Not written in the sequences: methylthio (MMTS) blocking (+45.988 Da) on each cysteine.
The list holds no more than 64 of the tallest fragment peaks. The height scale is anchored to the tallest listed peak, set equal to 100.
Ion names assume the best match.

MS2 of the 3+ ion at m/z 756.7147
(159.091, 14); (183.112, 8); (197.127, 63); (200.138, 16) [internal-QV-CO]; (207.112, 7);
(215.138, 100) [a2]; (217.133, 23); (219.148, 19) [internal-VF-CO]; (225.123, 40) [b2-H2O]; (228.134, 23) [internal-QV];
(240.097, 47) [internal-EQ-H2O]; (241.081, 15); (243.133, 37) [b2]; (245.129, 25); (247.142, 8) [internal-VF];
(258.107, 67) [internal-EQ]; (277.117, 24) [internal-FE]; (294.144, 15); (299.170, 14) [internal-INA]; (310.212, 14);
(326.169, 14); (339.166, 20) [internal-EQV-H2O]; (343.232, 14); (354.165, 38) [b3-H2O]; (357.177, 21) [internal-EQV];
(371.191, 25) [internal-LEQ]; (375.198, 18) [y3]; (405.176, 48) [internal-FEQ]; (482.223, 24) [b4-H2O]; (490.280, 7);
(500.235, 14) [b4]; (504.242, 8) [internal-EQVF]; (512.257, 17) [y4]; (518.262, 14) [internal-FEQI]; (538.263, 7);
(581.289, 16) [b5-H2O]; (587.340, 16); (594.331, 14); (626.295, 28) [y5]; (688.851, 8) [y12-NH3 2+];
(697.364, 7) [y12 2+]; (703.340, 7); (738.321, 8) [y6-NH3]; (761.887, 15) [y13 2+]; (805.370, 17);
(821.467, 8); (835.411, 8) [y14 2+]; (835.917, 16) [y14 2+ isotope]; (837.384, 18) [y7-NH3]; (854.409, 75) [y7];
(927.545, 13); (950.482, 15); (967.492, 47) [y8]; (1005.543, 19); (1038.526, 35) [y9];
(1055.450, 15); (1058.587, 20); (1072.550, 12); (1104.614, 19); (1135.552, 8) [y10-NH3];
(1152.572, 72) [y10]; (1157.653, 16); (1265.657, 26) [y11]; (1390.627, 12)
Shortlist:
1. ELEQVFEQINAIVENHNNK (almost certain)
Modified residues: none
Molecular formula: C98H154N28O34
Calculated monoisotopic mass: 2267.1182 Da
Precursor mass error: +1.8 ppm
Bonds covered: 13 of 18
Protein match: Probable intramembrane protease YKL100C (YKL100C, P34248)
Residues: 35-53
Species: Saccharomyces cerevisiae

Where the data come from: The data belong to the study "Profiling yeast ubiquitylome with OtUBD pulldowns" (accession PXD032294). The sample derives from Saccharomyces cerevisiae. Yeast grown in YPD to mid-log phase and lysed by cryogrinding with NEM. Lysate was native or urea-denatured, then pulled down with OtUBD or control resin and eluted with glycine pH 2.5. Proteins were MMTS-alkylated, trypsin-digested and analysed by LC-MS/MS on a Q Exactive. Conditions of this sample: material: whole cell lysate, affinity pulldown eluate; medium: YPD; time: mid-exponential phase. Proteins were proteolysed with trypsin. The data come from Q Exactive.